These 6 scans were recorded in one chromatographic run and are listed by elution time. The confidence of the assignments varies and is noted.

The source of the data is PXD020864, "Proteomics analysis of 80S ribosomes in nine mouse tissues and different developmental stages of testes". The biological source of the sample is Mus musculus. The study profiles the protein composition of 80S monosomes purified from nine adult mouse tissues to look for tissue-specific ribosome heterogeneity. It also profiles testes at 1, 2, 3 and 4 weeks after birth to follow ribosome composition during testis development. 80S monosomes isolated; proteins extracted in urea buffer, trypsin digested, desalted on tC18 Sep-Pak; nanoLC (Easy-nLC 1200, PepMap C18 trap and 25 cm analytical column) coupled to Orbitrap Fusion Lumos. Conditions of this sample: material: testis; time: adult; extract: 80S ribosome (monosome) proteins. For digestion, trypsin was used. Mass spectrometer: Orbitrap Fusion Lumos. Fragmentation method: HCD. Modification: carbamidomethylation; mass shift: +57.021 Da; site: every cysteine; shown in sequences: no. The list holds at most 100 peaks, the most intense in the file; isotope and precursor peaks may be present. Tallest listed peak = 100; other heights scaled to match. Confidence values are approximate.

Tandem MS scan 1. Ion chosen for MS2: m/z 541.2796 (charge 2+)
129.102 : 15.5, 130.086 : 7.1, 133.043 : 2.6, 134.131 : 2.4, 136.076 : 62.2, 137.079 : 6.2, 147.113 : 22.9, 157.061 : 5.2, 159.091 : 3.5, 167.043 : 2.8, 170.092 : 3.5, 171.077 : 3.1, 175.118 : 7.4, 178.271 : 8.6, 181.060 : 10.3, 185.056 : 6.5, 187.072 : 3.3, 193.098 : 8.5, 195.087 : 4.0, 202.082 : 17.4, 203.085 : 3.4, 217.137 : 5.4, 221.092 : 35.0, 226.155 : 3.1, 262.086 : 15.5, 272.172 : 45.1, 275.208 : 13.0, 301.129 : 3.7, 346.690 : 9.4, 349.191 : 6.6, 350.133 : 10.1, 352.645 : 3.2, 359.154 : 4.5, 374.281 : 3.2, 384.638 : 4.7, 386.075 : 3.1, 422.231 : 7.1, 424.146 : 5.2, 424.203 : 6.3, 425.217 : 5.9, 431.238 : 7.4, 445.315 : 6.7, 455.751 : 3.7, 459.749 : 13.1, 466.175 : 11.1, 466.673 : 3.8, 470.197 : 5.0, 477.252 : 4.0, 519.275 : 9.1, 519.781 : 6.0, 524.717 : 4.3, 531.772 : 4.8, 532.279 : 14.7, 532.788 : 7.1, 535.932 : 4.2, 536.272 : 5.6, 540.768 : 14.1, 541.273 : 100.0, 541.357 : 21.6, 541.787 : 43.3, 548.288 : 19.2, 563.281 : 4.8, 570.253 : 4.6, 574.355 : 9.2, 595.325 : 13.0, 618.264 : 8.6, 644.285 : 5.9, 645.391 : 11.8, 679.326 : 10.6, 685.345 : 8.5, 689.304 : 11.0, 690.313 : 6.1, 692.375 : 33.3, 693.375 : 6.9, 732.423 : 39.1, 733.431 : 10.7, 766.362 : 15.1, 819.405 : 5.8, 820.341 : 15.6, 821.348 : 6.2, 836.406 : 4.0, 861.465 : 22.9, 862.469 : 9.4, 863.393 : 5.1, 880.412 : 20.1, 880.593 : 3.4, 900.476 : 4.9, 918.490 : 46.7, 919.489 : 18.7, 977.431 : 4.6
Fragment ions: y1-H2O (129.102), y1-NH3 (130.086), imm. Y (136.076), imm. Y+i (137.079), y1 (147.113), internal GE (187.072), a2 (193.098), b2 (221.092), y2 (275.208), b3 (350.133), internal SAEA (359.154), y3 (374.281), y8-H2O(2+) (422.231), y8(2+) (431.238), y4 (445.315), y9(2+) (459.749), precursor-H2O(2+) (532.279), y5 (574.355), y6 (645.391), y7 (732.423), y7+i (733.431), y8 (861.465), y8+i (862.469), y9-H2O (900.476), y9 (918.490), y9+i (919.489)
Possible sequences:
#1 YGESAEAVKK - 0.99
Elemental formula: C47H76N12O17
Error: -0.5 ppm
Source protein: RNA-binding protein FXR1 (Fxr1, Q61584)

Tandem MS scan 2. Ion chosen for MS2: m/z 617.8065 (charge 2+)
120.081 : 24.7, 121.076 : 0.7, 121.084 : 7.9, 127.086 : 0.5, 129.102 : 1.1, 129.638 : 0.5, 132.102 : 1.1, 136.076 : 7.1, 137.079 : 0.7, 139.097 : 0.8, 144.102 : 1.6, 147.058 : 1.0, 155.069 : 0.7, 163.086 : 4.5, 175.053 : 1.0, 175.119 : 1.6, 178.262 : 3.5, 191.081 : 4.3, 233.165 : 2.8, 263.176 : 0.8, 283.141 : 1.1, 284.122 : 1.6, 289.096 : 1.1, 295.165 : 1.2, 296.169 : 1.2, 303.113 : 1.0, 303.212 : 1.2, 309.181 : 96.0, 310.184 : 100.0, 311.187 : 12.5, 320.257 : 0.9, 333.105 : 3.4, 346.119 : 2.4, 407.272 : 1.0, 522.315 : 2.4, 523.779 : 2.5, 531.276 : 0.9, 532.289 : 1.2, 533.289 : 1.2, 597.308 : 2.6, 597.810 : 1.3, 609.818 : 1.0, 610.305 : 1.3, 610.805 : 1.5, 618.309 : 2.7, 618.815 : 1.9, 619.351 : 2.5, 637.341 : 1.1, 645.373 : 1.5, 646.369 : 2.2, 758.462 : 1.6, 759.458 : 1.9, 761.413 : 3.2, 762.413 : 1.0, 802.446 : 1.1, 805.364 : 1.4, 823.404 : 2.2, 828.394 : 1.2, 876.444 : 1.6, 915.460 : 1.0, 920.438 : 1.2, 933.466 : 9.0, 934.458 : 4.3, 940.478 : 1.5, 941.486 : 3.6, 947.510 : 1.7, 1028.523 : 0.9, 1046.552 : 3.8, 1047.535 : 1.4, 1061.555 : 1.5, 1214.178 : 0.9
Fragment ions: y1-H2O (129.102), a1 (147.058), b1 (175.053), b2 (289.096), y2 (303.212), b3 (346.119), y4 (532.289), y5 (645.373), y6 (758.462)
Possible sequences:
#1 (carb)-MNGMLLNDRK - 0.40

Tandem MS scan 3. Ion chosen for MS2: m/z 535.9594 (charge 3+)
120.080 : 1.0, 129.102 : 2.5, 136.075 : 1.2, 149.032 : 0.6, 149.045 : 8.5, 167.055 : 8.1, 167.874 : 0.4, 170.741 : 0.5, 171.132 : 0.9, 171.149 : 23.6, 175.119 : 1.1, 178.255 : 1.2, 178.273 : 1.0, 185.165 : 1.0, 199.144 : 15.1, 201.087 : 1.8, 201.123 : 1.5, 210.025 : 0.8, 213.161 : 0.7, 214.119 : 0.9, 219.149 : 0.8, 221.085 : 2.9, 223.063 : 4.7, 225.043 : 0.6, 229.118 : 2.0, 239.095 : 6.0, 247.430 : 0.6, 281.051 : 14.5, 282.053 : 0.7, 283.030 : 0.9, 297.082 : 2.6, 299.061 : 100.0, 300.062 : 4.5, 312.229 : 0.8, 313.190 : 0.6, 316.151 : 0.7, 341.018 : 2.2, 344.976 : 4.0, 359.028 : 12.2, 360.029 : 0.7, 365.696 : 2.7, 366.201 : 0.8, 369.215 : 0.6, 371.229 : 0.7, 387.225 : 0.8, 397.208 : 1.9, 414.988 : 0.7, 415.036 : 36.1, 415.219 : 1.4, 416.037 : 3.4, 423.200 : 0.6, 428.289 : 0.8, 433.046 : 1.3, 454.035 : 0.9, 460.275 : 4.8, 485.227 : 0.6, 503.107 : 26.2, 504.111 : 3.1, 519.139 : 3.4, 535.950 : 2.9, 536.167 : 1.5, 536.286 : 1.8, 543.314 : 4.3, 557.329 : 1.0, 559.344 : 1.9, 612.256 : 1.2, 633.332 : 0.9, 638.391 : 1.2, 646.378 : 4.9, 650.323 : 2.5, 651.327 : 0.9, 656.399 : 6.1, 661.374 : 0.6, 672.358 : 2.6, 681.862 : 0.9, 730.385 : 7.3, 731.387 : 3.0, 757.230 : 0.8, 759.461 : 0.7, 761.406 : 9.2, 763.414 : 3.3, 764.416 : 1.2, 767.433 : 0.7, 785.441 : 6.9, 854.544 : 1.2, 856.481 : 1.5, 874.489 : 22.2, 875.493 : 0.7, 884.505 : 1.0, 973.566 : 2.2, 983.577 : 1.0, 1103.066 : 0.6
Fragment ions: no ion series assigned
Possible sequences: none found

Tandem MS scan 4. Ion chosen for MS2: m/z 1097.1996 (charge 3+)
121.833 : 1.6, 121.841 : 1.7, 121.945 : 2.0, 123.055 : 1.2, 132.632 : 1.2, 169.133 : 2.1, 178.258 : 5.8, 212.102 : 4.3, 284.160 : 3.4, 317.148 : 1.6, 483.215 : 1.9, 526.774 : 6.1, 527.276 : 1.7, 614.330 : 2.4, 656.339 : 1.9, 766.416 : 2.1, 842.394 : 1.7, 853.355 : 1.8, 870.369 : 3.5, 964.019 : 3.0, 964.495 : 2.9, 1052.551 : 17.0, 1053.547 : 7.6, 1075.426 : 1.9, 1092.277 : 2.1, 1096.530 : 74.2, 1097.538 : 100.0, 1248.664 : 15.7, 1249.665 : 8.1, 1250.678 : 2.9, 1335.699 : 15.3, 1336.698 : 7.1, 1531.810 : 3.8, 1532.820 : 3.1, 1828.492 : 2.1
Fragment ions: internal NP (212.102), internal PVS (284.160), y10(2+) (526.774), y10(2+)+i (527.276), y6 (614.330), y15(2+) (766.416), y8 (842.394), y19(2+) (964.495), y10 (1052.551), y10+i (1053.547), y12 (1248.664), y12+i (1249.665), y12+2i (1250.678), y13 (1335.699), y13+i (1336.698), y15 (1531.810), y15+i (1532.820)
Possible sequences:
#1 AQSTNQTQTDSLSPSPN(deam)PVSPVPLNNPTSGPR - 0.45
#2 AQSTN(deam)QTQTDSLSPSPNPVSPVPLNNPTSGPR - 0.05

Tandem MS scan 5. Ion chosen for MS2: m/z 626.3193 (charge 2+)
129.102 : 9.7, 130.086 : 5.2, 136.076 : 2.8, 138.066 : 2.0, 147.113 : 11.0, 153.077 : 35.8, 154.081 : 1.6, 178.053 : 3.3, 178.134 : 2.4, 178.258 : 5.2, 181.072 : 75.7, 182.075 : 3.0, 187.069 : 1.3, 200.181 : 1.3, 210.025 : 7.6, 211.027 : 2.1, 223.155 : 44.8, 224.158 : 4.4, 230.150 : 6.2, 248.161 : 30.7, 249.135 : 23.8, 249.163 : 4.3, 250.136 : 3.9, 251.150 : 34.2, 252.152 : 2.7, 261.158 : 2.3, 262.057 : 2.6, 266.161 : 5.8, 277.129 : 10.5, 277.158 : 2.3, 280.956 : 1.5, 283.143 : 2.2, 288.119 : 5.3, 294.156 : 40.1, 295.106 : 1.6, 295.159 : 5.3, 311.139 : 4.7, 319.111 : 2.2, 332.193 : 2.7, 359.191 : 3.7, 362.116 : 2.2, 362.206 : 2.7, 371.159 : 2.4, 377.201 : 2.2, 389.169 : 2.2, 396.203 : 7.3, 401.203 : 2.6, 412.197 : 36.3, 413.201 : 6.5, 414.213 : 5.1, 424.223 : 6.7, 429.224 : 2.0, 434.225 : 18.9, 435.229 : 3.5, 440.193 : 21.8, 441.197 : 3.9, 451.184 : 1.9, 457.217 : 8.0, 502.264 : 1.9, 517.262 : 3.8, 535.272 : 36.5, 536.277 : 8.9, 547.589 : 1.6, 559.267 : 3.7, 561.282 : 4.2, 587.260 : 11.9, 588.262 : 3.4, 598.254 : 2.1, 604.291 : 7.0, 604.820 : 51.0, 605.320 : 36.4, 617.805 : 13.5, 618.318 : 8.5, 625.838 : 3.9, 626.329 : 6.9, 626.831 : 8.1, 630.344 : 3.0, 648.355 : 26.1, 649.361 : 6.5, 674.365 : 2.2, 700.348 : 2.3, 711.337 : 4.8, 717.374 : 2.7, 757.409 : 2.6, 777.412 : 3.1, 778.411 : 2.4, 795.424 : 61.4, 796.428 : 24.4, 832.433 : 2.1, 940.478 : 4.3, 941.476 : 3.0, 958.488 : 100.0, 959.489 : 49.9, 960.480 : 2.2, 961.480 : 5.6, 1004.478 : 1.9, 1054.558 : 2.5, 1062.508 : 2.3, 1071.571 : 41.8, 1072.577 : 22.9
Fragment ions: y1-H2O (129.102), y1-NH3 (130.086), imm. Y (136.076), y1 (147.113), a1 (153.077), a1+i (154.081), b1 (181.072), b1+i (182.075), internal GE (187.069), y2-H2O (230.150), y2 (248.161), y2+i (249.163), internal FI (261.158), a2 (266.161), internal YF-CO (283.143), internal TGE (288.119), b2 (294.156), b2+i (295.159), internal YF (311.139), b5(2+) (359.191), internal FIT (362.206), y3 (377.201), internal TGET (389.169), internal ITGE (401.203), internal IYF (424.223), a3 (429.224), y4 (434.225), y4+i (435.229), b3 (457.217), y5-H2O (517.262), y5 (535.272), y5+i (536.277), b4 (604.291), precursor-NH3(2+) (617.805), y6-H2O (630.344), y6 (648.355), y6+i (649.361), b5 (717.374), y7-H2O (777.412), y7-H2O+i (778.411), y7 (795.424), y7+i (796.428), y8-H2O (940.478), y8-H2O+i (941.476), y8 (958.488), y8+i (959.489), b8 (1004.478), y9 (1071.571), y9+i (1072.577)
Possible sequences:
#1 (carb)-HIYFITGETK - 0.85
Elemental formula: C58H86N14O17
Error: -4.4 ppm
Source protein: Heat shock protein HSP 90-alpha (Hsp90aa1, P07901)

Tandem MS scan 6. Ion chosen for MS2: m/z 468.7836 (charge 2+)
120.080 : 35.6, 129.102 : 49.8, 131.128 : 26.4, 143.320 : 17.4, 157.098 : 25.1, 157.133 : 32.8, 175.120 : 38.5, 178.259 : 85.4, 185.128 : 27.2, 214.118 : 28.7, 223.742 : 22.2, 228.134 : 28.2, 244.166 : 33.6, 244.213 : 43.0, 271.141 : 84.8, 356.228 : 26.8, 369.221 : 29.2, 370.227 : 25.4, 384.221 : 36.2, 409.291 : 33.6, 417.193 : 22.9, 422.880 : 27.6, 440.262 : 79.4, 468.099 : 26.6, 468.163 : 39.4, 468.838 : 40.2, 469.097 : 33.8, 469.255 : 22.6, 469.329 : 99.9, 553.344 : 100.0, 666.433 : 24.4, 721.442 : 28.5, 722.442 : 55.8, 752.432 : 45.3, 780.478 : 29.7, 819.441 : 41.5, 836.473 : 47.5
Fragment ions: a1 (129.102), b1 (157.098), internal IA-CO (157.133), y1 (175.120), internal IA (185.128), internal NL (228.134), b2 (271.141), a3 (356.228), y3 (369.221), b3 (384.221), y4 (440.262), y5 (553.344), y6 (666.433), y7 (780.478)
Possible sequences:
#1 (carb)-INLIAPPR - 0.90
Elemental formula: C42H73N13O11
Error: -2.8 ppm
Source protein: Eukaryotic translation initiation factor 2 subunit 1 (Eif2s1, Q6ZWX6)